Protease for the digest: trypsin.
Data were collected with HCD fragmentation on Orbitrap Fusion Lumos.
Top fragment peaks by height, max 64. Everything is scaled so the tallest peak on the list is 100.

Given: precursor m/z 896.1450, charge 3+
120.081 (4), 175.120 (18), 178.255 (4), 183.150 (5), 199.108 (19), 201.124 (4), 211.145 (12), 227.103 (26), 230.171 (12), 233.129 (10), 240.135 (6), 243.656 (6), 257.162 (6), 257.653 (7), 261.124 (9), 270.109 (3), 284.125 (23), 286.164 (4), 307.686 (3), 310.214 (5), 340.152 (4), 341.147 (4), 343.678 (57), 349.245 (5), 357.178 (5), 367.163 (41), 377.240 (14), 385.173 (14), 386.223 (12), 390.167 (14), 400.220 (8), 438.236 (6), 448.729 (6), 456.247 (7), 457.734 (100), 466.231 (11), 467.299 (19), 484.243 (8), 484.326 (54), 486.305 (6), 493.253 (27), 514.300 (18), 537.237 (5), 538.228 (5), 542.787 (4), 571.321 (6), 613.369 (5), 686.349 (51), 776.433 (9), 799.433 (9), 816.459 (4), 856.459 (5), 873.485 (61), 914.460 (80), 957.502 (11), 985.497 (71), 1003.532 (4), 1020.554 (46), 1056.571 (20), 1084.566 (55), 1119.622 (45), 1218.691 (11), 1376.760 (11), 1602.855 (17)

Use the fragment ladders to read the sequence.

Precursor at m/z 896.1450 and 3+, hence neutral mass 2685.413 Da.

With water plus a proton (19.018) as the starting point, the y ladder from the C-terminus reads:
y1 175.120: +156.102 = R
y? 484.326: +309.206 = an unresolved gap
y? 613.369: +129.043 = E
y? 776.433: +163.064 = Y
y? 873.485: +97.052 = P
y? 1020.554: +147.069 = F
y? 1119.622: +99.068 = V
y? 1218.691: +99.069 = V
y? 1376.760: +158.069 = maybe A + S, or G + T; order not shown
y? 1602.855: +226.095 = maybe E + P; order not shown
Intact peptide (MH+) less the final y ion: 1083.57 = an unresolved gap

b-ion ladder, read starting at the N-terminus, from a single proton (1.007):
b1 377.240: +376.233 = F with the terminal +229.16
b2 514.300: +137.060 = H
b3 571.321: +57.021 = G
b4 686.349: +115.028 = D
b5 799.433: +113.084 = L/I
b6 914.460: +115.027 = D
b7 985.497: +71.037 = A
b8 1084.566: +99.069 = V

Putting the steps together: [TMT6plex]-FHGDLDAV[gap 226.095][gap 158.069]VVFPYE[gap 309.206]R. This is not a full sequence. L is written for L/I.

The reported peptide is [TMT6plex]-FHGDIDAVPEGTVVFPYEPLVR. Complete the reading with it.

226.095 = PE (calculated 226.095)
158.069 = GT (calculated 158.069)
309.206 = PLV (calculated 309.205)
Whole peptide: calculated 2685.401 Da, measured 2685.413.

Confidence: very high, 99%
Peak annotations:
175.120 y(1)+
484.326 y(4)+
613.369 y(5)+
776.433 y(6)+
873.485 y(7)+
1020.554 y(8)+
1119.622 y(9)+
1218.691 y(10)+
1376.760 y(12)+
1602.855 y(14)+
377.240 b(1)+
514.300 b(2)+
257.653 b(2)++
571.321 b(3)+
286.164 b(3)++
686.349 b(4)+
343.678 b(4)++
799.433 b(5)+
400.220 b(5)++
914.460 b(6)+
457.734 b(6)++
985.497 b(7)+
493.253 b(7)++
1084.566 b(8)+
542.787 b(8)++
257.162 y(2)-NH3+
467.299 y(4)-NH3+
856.459 y(7)-NH3+
1003.532 y(8)-NH3+
448.729 b(6)-H2O++
484.243 b(7)-H2O++
349.245 a(1)+
486.305 a(2)+
957.502 a(7)+
1056.571 a(8)+
183.150 int. PL-CO
199.108 int. PE-CO
201.124 int. TV
211.145 int. PL
227.103 int. PE
233.129 int. PY-CO
261.124 int. PY
284.125 int. PEG
310.214 int. PLV
385.173 int. PEGT
390.167 int. PYE
537.237 int. FPYE
120.081 immonium F
230.171 tag ion